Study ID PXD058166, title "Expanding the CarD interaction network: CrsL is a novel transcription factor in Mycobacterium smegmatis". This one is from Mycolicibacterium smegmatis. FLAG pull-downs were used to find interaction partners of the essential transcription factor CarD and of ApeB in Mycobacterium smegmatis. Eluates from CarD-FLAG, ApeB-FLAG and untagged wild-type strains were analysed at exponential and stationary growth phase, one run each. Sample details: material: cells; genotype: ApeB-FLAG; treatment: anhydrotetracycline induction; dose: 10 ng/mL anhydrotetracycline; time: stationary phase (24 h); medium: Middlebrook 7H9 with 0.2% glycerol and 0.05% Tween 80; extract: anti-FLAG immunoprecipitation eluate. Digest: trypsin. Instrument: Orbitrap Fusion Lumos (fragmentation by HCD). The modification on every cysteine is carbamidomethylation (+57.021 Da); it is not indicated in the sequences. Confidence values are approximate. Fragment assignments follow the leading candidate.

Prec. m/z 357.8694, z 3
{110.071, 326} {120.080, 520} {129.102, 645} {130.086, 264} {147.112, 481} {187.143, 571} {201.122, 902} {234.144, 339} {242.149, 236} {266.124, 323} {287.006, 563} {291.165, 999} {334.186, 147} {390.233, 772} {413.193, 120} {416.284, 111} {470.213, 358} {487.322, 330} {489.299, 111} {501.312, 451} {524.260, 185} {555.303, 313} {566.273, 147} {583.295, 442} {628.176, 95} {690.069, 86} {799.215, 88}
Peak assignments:
m/z 291.165: y3
m/z 390.233: y4
m/z 129.102: y1-H2O
m/z 120.080: F immonium
m/z 147.112: y1
m/z 583.295: b6
m/z 470.213: b5
m/z 234.144: y2
m/z 110.071: H immonium
m/z 266.124: b3
m/z 555.303: a6
m/z 130.086: y1-NH3
m/z 334.186: y10 3+
m/z 413.193: b4
m/z 489.299: y5
Putative peptide: AGHFGLVVGSK 99%
Mods: none | Formula: C49H78N14O13 | Precursor error: -0.8 ppm | Intensity explained: 62% | Cleavages seen: 9 of 10 | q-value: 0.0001 | Precursor neutral mass: 1070.586 Da | Order not fixed by the main ion series: G2-H3